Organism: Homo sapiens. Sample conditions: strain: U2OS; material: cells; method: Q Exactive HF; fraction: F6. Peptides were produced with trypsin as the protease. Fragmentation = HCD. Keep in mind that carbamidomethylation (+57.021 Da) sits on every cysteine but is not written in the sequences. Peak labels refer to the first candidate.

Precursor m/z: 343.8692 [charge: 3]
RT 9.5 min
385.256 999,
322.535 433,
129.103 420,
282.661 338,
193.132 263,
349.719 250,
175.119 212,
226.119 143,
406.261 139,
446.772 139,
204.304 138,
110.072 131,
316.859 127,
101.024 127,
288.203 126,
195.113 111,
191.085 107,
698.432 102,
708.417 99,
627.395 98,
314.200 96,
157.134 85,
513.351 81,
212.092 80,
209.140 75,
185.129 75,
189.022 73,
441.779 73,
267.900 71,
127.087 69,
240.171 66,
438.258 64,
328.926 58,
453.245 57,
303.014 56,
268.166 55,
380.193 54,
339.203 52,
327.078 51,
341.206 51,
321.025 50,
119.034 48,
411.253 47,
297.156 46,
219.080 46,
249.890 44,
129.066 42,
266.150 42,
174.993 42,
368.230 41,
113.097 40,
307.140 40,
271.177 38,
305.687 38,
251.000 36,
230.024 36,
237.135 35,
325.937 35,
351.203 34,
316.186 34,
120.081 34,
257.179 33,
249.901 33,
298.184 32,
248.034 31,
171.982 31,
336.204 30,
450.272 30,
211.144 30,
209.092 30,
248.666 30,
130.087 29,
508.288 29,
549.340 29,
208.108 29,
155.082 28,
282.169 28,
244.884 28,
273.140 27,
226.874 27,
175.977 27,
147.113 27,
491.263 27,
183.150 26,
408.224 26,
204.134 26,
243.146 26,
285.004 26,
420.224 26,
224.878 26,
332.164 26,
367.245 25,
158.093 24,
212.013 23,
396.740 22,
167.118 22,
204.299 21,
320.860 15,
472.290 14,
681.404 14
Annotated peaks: [(175.119, "y1"), (288.203, "y2"), (385.256, "y3"), (193.132, "y3^2"), (513.351, "y4"), (257.179, "y4^2"), (627.395, "y5"), (314.200, "y5^2"), (698.432, "y6"), (349.719, "y6^2"), (406.261, "y7^2"), (441.779, "y8^2"), (219.080, "b2"), (332.164, "b3"), (158.093, "y1-17"), (271.177, "y2-17"), (367.245, "y3-18"), (368.230, "y3-17"), (248.666, "y4-17^2"), (305.687, "y5-17^2"), (681.404, "y6-17"), (341.206, "y6-17^2"), (155.082, "b2-64"), (268.166, "b3-64"), (339.203, "b4-64"), (453.245, "b5-64"), (191.085, "a2"), (322.535, "precursor-64^3")]
Leading candidate: M[+15.9949]ALANKPLR (0.99)
Modified residues: oxidation on M1 | Molecular formula: C44H80N14O12S | Theoretical neutral mass: 1028.5801 Da | Cleavages seen: 8 of 8 | Taxon: Homo sapiens | Precursor neutral mass: 1028.586 Da | Order taken from the database: none